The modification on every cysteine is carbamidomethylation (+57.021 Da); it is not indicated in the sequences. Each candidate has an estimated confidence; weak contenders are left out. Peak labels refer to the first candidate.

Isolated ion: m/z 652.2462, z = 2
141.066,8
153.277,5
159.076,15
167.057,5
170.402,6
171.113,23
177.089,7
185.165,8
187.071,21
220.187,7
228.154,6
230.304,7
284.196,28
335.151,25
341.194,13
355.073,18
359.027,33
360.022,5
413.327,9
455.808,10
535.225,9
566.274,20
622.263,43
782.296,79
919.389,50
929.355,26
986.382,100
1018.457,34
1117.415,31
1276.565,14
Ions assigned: y2 (335.15); y4 (535.23); y5 (622.26); y6 (782.30); y7 (929.36); y8 (986.38); y9 (1117.42); b2 (187.07); a2 (159.08)
Sequences that fit:
* GEMGFCSAECR, 99%
Modifications: only the fixed ones
Formula: C50H78N16O19S3
Explained intensity: 52%
Bond coverage: 7 of 10
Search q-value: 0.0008
Order not shown by the fragments: G1-E2, A8-E9, C10-R11
Likely interfering peptide: VALVNYGEDHGK, 2+, precursor 651.33. Ions: b2 (171.11); b3 (284.20); y3 (341.19); y8 (919.39); y9 (1018.46)

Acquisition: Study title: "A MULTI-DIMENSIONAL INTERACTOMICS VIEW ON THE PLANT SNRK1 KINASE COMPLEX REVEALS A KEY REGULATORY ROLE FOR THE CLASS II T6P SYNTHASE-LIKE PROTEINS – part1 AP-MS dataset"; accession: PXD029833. The analysed material came from Arabidopsis thaliana. Protein cleavage by trypsin.